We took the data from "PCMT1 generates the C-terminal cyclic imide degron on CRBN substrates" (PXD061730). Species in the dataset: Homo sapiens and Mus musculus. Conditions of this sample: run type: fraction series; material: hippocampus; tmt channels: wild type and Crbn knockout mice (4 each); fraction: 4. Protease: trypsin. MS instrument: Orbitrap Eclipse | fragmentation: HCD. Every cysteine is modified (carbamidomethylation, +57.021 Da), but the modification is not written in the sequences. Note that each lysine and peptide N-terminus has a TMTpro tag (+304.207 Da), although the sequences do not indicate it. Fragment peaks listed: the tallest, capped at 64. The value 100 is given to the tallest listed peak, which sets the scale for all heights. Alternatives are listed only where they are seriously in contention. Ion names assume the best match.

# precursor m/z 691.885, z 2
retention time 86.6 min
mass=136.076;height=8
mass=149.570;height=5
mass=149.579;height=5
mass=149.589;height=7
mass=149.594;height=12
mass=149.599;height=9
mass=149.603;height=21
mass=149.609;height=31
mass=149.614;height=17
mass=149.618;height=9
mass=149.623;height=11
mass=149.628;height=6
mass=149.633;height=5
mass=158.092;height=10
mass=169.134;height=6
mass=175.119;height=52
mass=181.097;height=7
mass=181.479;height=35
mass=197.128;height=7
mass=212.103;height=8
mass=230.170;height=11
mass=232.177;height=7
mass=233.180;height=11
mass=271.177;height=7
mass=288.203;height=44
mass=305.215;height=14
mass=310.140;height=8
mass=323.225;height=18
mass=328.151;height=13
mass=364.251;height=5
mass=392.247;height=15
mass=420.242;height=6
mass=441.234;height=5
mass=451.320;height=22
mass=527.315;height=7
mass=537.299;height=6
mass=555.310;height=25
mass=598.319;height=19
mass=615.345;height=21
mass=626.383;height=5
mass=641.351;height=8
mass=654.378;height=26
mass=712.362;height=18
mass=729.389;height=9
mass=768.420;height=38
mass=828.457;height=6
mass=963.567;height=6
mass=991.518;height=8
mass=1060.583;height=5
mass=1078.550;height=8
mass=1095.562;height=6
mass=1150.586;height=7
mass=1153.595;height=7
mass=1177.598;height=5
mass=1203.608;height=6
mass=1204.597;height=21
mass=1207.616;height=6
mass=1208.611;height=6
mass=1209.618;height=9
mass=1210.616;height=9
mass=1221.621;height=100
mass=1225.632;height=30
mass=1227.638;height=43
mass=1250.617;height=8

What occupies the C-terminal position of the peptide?
R, arginine.

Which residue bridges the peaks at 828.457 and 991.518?
For a gap of 163.061, the match is tyrosine (Y), with residue mass 163.063.

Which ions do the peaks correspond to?
175.119,y1
288.203,y2
768.420,b4
654.378,b3
555.310,b2
615.345,y5
598.319,y5-NH3
712.362,y6-NH3
392.247,b1
305.215,intact tag
328.151,internal PTE
158.092,y1-NH3
729.389,y6
991.518,y8
136.076,imm(Y)
310.140,internal PTE-H2O
271.177,y2-NH3
527.315,a2
828.457,y7
1095.562,b7
537.299,b2-H2O
441.234,internal PTEL
626.383,a3
364.251,a1

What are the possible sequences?
#1 SYVNPTELR	very high, 99%

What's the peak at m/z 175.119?
Peak at m/z 175.119, assigned y1: the last residue (R), charge 1+.

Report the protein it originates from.
Ral GTPase-activating protein subunit beta (RALGAPB, Q86X10, Homo sapiens), residues 603 to 611 (other genes whose proteins hold it: 1).

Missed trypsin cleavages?
Count: 0.